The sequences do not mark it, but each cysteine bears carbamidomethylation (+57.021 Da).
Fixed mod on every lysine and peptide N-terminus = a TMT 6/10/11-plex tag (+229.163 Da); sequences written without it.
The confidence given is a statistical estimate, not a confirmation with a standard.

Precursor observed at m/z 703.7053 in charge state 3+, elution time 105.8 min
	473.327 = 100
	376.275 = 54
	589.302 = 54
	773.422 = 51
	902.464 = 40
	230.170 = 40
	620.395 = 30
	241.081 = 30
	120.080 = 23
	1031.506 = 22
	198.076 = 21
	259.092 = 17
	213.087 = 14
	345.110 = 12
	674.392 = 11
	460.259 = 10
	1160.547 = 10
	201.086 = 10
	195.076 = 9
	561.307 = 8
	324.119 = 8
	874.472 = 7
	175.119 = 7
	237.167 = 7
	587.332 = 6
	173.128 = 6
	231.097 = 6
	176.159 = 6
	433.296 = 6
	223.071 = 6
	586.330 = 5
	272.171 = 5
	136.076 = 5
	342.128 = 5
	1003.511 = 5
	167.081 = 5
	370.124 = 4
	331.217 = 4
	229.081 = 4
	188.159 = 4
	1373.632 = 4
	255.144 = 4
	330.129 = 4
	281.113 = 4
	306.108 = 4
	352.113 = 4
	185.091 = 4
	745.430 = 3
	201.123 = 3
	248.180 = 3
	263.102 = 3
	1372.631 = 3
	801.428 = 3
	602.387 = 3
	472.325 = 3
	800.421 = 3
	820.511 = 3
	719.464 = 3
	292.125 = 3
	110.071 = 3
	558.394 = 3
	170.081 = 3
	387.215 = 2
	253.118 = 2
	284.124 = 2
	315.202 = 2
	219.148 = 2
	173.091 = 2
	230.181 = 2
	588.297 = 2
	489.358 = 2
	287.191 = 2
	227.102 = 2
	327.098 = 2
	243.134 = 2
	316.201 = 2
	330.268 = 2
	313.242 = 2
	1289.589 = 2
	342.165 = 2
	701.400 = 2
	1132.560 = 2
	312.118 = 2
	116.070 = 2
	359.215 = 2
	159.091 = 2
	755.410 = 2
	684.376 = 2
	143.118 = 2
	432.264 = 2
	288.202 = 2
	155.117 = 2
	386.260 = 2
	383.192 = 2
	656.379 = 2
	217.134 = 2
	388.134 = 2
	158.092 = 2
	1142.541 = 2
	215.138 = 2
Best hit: TEEIAEEEETVFPK
Assignment confidence: firm
Molecular formula: C88[13C]8H151N17[15N]2O33
Calculated monoisotopic mass: 2108.0931 Da
Error: +0.5 ppm
Explained intensity: 73%
Backbone bonds with an ion: 12 of 13
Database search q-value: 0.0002
From protein: Nucleolar RNA helicase 2 (DDX21, Q9NR30)
Location: 41-54
Species: Homo sapiens
Identified fragments: F immonium 120.080, int(AE-CO) 173.091, int(TV-CO) 173.128, int(AE) 201.086, int(TV) 201.123, int(ET-H2O) 213.087, int(EI-CO) 215.138, tag ion 230.170, int(ET) 231.097, y2^2+ 237.167, int(EE-H2O) 241.081, int(EI) 243.134, int(EE) 259.092, int(AEE-H2O) 312.118, int(AEE) 330.129, b1 331.217, int(EEE-H2O) 370.124, y1 376.275, int(EEE) 388.134, a2 432.264, b2 460.259, y2 473.327, a3 561.307, b3 589.302, y3-H2O 602.387, y3 620.395, b4-H2O 684.376, y4 719.464, a5 745.430, b5-H2O 755.410, b5 773.422, y5 820.511, a6 874.472, b6 902.464, a7 1003.511, b7 1031.506, a8 1132.560, b8-H2O 1142.541, b8 1160.547, b9 1289.589, b10-H2O 1372.631, b10-H2O iso1 1373.632

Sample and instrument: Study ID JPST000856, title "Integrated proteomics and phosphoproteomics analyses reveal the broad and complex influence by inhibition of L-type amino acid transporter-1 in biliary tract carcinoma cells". The material is from Homo sapiens. Experimental condition: strain: KKU-100; material: biliary tract cancer cells; extract: whole proteome. The enzyme used for digestion was trypsin. Acquisition was done on Q Exactive.